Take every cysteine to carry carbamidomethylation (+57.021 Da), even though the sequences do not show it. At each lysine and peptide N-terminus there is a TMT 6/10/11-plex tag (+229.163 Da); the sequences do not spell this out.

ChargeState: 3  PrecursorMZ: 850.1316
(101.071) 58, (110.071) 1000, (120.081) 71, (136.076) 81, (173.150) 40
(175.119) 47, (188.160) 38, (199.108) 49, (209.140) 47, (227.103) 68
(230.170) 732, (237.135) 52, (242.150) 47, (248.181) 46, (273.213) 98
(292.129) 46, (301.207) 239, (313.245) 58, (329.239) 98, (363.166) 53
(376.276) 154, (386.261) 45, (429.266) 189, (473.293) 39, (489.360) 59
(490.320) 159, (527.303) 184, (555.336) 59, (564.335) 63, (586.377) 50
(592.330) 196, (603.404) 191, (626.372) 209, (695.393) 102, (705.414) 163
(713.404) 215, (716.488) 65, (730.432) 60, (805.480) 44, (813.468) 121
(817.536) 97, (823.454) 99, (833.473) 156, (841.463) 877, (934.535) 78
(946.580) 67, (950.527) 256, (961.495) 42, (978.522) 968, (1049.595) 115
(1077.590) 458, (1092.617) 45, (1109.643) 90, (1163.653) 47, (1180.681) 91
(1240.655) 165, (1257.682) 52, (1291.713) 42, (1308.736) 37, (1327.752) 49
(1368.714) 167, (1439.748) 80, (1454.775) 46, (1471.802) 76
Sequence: APEVSQHVYQAYETILKN (0.99)
Modifications: only the fixed ones; Molecular formula: C110[13C]8H184N26[15N]2O34; Mass error: -0.4 ppm; Cleavages seen: 15 of 17; From protein: AP-1 complex subunit beta-1 (AP1B1, Q10567); Position in protein: 932-949; Taxon: Homo sapiens; Neutral mass: 2547.373 Da; Order not fixed by the main ion series: P2-E3, K17-N18
Peak labels:
- 490.320: y2
- 603.404: y3
- 716.488: y4
- 817.536: y5
- 946.580: y6
- 1109.643: y7
- 1180.681: y8
- 1308.736: y9
- 1471.802: y10
- 301.207: b1
- 527.303: b3
- 626.372: b4
- 713.404: b5
- 841.463: b6
- 978.522: b7
- 1077.590: b8
- 1240.655: b9
- 1368.714: b10
- 1439.748: b11
- 473.293: y2-NH3
- 586.377: y3-NH3
- 1092.617: y7-NH3
- 1163.653: y8-NH3
- 1291.713: y9-NH3
- 1454.775: y10-NH3
- 695.393: b5-H2O
- 823.454: b6-H2O
- 961.495: b7-NH3
- 273.213: a1
- 813.468: a6
- 950.527: a7
- 1049.595: a8
- 199.108: internal-PE-CO
- 209.140: internal-HV-CO
- 227.103: internal-PE
- 237.135: internal-HV
- 292.129: internal-YQ
- 363.166: internal-YQA
- 101.071: immonium Q
- 110.071: immonium H
- 136.076: immonium Y
- 230.170: cleaved tag

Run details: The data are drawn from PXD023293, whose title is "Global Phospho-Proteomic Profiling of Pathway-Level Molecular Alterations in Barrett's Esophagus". Organism(s): Homo sapiens. Recorded for this sample: material: esophageal biopsy; multiplexed: Barrett's esophagus, paired adjacent normal and non-Barrett's control biopsies. Proteins were subjected to digestion with trypsin. Acquired on Q Exactive HF-X. Fragments with a clear isotope pattern were recalculated as singly charged ions.